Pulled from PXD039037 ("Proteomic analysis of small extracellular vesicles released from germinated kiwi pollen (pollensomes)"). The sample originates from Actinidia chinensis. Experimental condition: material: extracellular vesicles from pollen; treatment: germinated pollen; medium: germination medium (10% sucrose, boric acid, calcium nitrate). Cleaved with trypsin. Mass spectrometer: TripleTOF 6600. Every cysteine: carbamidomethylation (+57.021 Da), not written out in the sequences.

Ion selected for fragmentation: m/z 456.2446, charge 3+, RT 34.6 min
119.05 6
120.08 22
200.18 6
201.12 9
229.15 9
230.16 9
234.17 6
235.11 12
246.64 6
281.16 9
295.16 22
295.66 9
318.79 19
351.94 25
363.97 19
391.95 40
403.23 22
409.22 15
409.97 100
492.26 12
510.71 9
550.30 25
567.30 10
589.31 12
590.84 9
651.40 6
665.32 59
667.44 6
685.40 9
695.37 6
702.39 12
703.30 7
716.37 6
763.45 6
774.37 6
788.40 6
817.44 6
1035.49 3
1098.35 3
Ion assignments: 403.23: y3 +LDR, 550.30: y4 +F, 665.32: y5 +D, 492.26: b5, 246.64: b5^2, 589.31: b6 +P, 295.16: b6^2, 702.39: b7 +I, 817.44: b8 +D, 120.08: immonium F
Sequence: SPHGIPIDFLDR
Estimated probability: 90%
Chemical formula: C62H95N17O18
Calculated mass: 1365.7041 Da
Share of listed intensity explained: 34%
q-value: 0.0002
Precursor neutral mass: 1365.712 Da
Residues whose order the peaks leave open: S1-I5, L10-R12